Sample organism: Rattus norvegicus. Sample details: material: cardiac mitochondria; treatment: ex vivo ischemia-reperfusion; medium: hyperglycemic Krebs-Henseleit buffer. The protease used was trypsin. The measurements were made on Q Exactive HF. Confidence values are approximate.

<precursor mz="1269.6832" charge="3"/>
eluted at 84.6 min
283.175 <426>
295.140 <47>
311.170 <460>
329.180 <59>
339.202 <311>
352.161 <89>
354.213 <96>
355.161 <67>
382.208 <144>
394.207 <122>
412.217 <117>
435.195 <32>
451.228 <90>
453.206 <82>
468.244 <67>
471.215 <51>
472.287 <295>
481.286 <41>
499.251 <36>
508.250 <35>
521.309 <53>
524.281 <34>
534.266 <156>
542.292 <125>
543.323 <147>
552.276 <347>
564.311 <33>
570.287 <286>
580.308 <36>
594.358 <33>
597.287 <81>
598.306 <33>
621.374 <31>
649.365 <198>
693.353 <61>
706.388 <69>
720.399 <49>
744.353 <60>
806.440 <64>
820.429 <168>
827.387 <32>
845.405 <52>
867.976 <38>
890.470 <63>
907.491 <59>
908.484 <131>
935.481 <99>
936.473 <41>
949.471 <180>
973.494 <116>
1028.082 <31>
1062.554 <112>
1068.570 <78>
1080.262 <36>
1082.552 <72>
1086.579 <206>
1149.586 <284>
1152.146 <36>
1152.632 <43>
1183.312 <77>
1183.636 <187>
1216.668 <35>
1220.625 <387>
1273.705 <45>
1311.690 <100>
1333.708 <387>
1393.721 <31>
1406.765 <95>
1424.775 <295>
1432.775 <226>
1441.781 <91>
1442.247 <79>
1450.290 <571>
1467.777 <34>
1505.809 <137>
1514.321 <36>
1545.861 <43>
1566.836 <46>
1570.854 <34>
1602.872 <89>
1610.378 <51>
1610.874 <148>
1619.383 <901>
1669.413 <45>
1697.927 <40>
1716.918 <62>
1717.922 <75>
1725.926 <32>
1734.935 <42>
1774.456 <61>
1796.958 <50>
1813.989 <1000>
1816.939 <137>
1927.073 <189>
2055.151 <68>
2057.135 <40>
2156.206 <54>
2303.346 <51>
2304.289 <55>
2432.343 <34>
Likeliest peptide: TSAPGGVPLQPQELEFTKLPNGLVIASLENYAPLSR
Estimated confidence: 99%
Modifications: none
Chemical formula: C172H276N44O53
Mass error: +0.6 ppm
Intensity explained: 71%
Bond coverage: 27 of 35
Measured neutral mass: 3806.028 Da
Interpreted peaks:
* 472.287 = y4
* 543.323 = y5
* 706.388 = y6
* 820.429 = y7
* 949.471 = y8
* 1062.554 = y9
* 1149.586 = y10
* 1220.625 = y11
* 1333.708 = y12
* 1432.775 = y13
* 1545.861 = y14
* 1602.872 = y15
* 1716.918 = y16
* 1813.989 = y17
* 907.491 = y17 2+
* 1927.073 = y18
* 2055.151 = y19
* 1028.082 = y19 2+
* 2156.206 = y20
* 1152.146 = y21 2+
* 1216.668 = y22 2+
* 1450.290 = y26 2+
* 1514.321 = y27 2+
* 1570.854 = y28 2+
* 1619.383 = y29 2+
* 1725.926 = y32 2+
* 1774.456 = y33 2+
* 1183.312 = y33 3+
* 471.215 = b6
* 570.287 = b7
* 908.484 = b10
* 1816.939 = b35 2+
* 1796.958 = y17-NH3
* 1441.781 = y26-NH3 2+
* 1505.809 = y27-NH3 2+
* 1610.378 = y29-H2O 2+
* 1610.874 = y29-NH3 2+
* 453.206 = b6-H2O
* 552.276 = b7-H2O
* 890.470 = b10-H2O
* 542.292 = a7
* 311.170 = PGGV internal
* 339.202 = PLQ internal
* 355.161 = PQE internal
* 382.208 = LPNG internal
* 468.244 = PQEL internal
* 521.309 = PGGVPL internal
* 564.311 = PLQPQ internal
* 594.358 = PNGLVI internal
* 597.287 = PQELE internal
* 693.353 = PLQPQE internal
* 744.353 = PQELEF internal
* 1183.636 = y33 3+ 13C
* 1717.922 = y16 13C